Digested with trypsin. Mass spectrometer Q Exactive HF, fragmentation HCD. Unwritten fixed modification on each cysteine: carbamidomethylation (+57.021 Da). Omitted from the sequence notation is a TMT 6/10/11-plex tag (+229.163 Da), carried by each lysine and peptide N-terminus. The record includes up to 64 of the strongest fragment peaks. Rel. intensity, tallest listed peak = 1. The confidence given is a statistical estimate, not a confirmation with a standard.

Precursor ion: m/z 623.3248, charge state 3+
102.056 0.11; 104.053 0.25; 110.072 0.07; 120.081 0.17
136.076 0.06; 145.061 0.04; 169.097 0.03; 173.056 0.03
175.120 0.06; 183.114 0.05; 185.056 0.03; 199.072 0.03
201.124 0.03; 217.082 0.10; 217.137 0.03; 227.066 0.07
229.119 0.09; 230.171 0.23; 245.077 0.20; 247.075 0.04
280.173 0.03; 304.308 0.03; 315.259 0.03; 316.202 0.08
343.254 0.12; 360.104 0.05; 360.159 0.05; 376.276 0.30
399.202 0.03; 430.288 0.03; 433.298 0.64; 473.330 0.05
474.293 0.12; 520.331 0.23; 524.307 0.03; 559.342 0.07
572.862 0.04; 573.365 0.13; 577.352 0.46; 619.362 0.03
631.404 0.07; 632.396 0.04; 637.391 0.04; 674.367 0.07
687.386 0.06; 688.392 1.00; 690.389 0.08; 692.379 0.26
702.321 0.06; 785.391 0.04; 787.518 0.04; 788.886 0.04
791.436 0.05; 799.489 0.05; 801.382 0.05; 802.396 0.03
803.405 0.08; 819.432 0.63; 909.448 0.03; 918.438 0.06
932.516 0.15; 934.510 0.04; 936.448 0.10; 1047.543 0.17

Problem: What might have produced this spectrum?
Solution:
- IMVDMLDEDGSGK (99%)

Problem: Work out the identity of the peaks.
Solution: imm(E) at 102.06 | imm(M) at 104.05 | int(GS) at 145.06 | int(DG) at 173.06 | int(LD-CO) at 201.12 | int(DE-CO) at 217.08 | int(DE-H2O) at 227.07 | int(LD) at 229.12 | intact tag at 230.17 | int(DE) at 245.08 | int(DM) at 247.08 | y4-H2O++ at 280.17 | a1 at 315.26 | b1 at 343.25 | int(DED) at 360.10 | int(DML) at 360.16 | y1 at 376.28 | y2 at 433.30 | b2 at 474.29 | y3 at 520.33 | y4-H2O at 559.34 | b3 at 573.37 | y4 at 577.35 | y5-H2O at 674.37 | b4 at 688.39 | y5 at 692.38 | a5 at 791.44 | y6-H2O at 803.41 | b5 at 819.43 | y7-H2O at 918.44 | b6 at 932.52 | y7 at 936.45 | b7 at 1047.54

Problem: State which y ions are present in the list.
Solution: y1, y2, y3, y4, y5 and y7.

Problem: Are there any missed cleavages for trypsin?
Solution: No missed sites.